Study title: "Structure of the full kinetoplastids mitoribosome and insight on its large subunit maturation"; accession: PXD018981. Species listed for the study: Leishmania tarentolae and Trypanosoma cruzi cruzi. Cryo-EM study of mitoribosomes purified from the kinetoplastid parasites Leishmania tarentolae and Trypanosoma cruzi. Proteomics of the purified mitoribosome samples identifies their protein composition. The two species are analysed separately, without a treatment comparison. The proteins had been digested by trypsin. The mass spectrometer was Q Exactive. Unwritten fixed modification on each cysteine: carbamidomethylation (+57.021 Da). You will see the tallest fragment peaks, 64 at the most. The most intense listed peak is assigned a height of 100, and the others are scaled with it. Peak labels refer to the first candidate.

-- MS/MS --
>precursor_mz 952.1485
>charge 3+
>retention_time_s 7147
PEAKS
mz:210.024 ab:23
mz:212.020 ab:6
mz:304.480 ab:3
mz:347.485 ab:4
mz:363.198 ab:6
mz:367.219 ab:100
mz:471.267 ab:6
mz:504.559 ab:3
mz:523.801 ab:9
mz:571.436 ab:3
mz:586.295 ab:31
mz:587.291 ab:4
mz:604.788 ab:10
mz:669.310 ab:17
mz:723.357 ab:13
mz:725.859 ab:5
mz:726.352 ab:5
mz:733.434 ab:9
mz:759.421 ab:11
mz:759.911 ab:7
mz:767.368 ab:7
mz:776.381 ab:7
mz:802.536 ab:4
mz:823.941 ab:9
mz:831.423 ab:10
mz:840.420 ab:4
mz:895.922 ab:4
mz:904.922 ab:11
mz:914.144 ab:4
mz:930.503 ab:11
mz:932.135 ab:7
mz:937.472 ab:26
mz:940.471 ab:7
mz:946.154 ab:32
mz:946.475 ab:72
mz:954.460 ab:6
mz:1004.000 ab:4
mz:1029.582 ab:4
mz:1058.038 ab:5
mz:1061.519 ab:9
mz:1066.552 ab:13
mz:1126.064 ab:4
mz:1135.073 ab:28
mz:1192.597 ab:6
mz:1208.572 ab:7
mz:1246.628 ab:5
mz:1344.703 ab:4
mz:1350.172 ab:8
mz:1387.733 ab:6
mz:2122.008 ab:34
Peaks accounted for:
363.198  y3 +TSR
733.434  y6 +TIR
367.219  y6^2
523.801  y9^2 +VVD
759.421  y13^2
823.941  y14^2 +E
1066.552  y19^2
1135.073  y20^2 +H
1192.597  y21^2 +D
471.267  b4
586.295  b5 +D
723.357  b6 +H
1208.572  b11
604.788  b11^2
669.310  b12^2 +E
725.859  b13^2 +L
776.381  b14^2 +T
904.922  b16^2 +QE
954.460  b17^2 +V
1004.000  b18^2 +V
2122.008  b19 +D
1061.519  b19^2
1246.628  b22^2 +TIR
831.423  y7-NH3
930.503  y8-NH3
1029.582  y9-NH3
1387.733  y12-NH3
1058.038  y19-NH3^2
1126.064  y20-H2O^2
767.368  b14-H2O^2
895.922  b16-H2O^2
946.154  prec-H2O^3
946.475  prec-NH3^3
ID: NTVRDHPTTGEELTQEVVDTIRTSR (0.99)
Intensity explained: 81%; Bond coverage: 12 of 24; Neutral mass: 2853.424 Da